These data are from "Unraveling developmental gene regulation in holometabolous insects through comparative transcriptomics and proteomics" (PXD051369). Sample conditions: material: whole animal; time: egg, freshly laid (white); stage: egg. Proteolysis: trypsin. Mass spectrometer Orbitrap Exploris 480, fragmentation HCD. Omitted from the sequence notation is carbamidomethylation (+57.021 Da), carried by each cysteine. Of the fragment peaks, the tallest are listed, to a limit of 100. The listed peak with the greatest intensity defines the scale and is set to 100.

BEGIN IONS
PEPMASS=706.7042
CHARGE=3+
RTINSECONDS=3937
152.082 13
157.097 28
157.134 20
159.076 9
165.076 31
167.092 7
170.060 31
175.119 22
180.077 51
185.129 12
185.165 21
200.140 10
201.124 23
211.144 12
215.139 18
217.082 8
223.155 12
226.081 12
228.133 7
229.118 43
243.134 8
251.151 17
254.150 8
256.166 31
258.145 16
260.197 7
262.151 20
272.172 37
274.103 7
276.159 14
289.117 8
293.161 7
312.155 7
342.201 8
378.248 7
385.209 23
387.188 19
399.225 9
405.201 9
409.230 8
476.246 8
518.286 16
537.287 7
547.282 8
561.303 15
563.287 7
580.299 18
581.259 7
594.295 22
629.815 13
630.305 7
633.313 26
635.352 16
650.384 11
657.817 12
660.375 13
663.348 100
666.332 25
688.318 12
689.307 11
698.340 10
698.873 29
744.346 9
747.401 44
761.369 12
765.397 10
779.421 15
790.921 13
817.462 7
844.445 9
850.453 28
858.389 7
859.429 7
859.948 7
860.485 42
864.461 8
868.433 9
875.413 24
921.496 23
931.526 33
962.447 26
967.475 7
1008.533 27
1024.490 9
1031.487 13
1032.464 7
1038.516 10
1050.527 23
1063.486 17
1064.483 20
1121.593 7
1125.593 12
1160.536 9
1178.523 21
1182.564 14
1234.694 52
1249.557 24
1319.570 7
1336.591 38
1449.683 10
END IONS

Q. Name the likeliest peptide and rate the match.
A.
1. ALSEHGAVVEGHALSVAVESR, probability 99%

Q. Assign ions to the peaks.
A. a2 = 157.134; y1 = 175.119; b2 = 185.129; internal-GAV = 228.133; b3-H2O = 254.150; internal-SVA = 258.145; y2 = 262.151; internal-VVEG = 385.209; internal-AVES = 387.188; internal-AVVE = 399.225; y5 = 561.303; b12++ = 594.295; b13++ = 629.815; y6 = 660.375; b7 = 666.332; y7 = 747.401; b8 = 765.397; y16++ = 790.921; y17-H2O++ = 850.453; y8 = 860.485; b9 = 864.461; y9 = 931.526; b11 = 1050.527; y11 = 1125.593

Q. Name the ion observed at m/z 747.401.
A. m/z 747.401 is labelled y7, which refers to the last 7 residues (SVAVESR), charge 1+.

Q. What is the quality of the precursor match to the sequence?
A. Computed m/z 706.7028, giving +2.0 ppm error.

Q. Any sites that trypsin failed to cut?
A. There are none.